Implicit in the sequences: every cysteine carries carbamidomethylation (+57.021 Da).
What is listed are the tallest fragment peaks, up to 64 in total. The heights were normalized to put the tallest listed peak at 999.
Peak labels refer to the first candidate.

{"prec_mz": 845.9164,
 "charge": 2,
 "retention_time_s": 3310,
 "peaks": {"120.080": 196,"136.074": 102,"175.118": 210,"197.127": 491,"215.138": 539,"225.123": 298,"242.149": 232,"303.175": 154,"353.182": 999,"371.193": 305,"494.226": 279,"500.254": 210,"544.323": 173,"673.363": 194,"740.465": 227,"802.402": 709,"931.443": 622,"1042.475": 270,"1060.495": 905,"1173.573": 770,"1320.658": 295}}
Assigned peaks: 175.118: y1 | 303.175: y2 | 544.323: y4 | 673.363: y5 | 802.402: y6 | 931.443: y7 | 1060.495: y8 | 1173.573: y9 | 1320.658: y10 | 371.193: b3 | 1042.475: y8-H2O | 225.123: b2-H2O | 353.182: b3-H2O | 500.254: b4-H2O | 215.138: a2 | 242.149: internal LQ | 120.080: F immonium
Peptide call: ELQFLEEEEQLQR (99%)
Mods: none | Chemical formula: C73H115N19O27 | Error: -1.6 ppm | Matched intensity: 87% | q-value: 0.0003 | From protein: Trichohyalin (TCHH, Q07283) | Neutral mass: 1689.818 Da | Order taken from the database: E1-Q3, Q10-L11

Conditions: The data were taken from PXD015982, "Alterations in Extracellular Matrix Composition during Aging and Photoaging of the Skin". Species sampled: Homo sapiens. Sample conditions: material: skin, hip. The peptides result from digestion with trypsin. The spectra were recorded on LTQ Orbitrap Velos.